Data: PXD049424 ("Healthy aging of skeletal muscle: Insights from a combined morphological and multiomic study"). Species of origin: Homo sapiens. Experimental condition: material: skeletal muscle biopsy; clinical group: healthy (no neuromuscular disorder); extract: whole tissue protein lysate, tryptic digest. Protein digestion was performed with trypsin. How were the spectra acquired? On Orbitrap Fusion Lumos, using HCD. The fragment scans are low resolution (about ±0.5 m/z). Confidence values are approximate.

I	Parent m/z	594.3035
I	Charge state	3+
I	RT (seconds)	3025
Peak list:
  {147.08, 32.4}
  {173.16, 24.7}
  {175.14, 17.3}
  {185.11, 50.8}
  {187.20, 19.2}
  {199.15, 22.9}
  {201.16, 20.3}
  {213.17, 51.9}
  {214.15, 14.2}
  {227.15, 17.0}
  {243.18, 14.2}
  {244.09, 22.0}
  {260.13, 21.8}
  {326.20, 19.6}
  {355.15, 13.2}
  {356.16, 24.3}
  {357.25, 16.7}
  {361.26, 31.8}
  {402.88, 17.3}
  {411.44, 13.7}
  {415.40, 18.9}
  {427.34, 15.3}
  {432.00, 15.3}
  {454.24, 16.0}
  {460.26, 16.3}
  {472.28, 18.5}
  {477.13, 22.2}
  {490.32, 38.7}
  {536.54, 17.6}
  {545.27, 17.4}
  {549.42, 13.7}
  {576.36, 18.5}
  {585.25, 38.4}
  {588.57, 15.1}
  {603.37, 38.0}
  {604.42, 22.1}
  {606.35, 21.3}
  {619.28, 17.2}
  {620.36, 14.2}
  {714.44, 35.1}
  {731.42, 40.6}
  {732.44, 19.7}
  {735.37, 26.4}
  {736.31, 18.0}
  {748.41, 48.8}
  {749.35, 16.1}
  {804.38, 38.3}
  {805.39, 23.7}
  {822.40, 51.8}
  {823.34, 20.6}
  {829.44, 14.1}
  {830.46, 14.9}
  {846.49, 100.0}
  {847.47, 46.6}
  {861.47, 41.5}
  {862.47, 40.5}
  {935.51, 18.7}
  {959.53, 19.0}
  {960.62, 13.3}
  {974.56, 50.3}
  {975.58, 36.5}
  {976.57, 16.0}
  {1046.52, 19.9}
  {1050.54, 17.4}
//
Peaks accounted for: y1 (147.08) | y2 (260.13) | y3 (361.26) | y4 (490.32) | y5 (603.37) | y6 (731.42) | y7 (846.49) | y8 (959.53) | y9 (1046.52) | b2 (243.18) | b4 (477.13) | b5 (606.35) | b6 (735.37) | b7 (822.40) | b8 (935.51) | b9 (1050.54) | y4-H2O (472.28) | y6-NH3 (714.44) | y7-NH3 (829.44) | b4-NH3 (460.26) | b7-H2O (804.38) | b7-H2O++ (402.88) | y6 isotope (732.44) | b7-H2O isotope (805.39) | b7 isotope (823.34) | y7 isotope (847.47) | y8 isotope (960.62)
First choice: KNAYEESLDQLETLK
Est. probability: 0.99
PTMs: none; Calculated monoisotopic mass: 1779.8891 Da; Mass error: -0.2 ppm; Intensity explained: 47%; Bond coverage: 12 of 14; Specificity: one end was not made by the enzyme; Residues the ladder does not order: K1-N2, A3-Y4